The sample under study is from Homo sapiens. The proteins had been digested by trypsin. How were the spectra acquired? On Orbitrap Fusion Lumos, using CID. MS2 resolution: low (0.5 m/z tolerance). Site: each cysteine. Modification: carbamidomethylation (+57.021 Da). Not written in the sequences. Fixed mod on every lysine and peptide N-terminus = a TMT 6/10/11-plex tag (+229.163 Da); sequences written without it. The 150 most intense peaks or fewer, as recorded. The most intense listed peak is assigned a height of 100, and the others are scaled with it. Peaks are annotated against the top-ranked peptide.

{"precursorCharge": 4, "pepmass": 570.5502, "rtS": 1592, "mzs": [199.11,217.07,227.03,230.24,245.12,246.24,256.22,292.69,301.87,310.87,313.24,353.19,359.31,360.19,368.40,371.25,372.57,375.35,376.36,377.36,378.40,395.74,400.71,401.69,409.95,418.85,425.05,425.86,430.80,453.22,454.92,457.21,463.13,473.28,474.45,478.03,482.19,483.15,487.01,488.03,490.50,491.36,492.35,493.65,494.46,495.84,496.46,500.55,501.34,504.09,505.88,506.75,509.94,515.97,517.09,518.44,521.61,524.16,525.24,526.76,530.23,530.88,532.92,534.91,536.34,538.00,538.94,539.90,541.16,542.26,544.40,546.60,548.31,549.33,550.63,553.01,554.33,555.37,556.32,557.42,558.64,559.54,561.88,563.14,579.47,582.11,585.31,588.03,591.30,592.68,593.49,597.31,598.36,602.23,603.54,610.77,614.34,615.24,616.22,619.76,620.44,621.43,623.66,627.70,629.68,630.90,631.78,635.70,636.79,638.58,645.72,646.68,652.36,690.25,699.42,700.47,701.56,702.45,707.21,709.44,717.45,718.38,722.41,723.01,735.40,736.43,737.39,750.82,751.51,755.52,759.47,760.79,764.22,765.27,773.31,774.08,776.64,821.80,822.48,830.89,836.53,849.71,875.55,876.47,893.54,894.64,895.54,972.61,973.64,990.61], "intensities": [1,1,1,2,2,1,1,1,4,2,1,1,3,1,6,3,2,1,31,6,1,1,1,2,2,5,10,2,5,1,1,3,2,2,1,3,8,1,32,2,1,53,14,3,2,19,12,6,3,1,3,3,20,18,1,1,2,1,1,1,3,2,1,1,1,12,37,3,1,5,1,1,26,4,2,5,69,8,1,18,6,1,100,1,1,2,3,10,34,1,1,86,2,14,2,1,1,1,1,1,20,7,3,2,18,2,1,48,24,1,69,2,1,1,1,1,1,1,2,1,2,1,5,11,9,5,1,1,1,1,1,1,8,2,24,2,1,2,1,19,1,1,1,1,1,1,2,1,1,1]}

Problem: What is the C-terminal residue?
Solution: Lysine, written K.

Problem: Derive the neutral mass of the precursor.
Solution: M = (m/z − 1.00728) × 4 = 2278.172 Da.

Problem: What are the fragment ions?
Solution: 376.36 y(1); 491.36 y(2); 620.44 y(3); 735.40 y(4); 495.84 y(7)^2; 645.72 b(7)^2; 722.41 b(9)^2; 482.19 b(9)^3; 830.89 b(11)^2; 554.33 b(11)^3; 597.31 b(12)^3; 635.70 b(13)^3; 515.97 b(10)^3 or y(12)^3; 602.23 b(6)^2 or y(3)-18; 773.31 y(12)^2 or b(10)^2; 377.36 y(1) 13C; 492.35 y(2) 13C; 621.43 y(3) 13C; 736.43 y(4) 13C

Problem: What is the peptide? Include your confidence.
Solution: KFDHESSPGTDEDK
Chance of being right: 0.99

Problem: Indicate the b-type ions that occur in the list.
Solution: b7, b9, b11, b12 and b13.

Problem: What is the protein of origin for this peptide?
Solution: Peptidyl-prolyl cis-trans isomerase G (PPIG, Q13427), residues 739 to 752.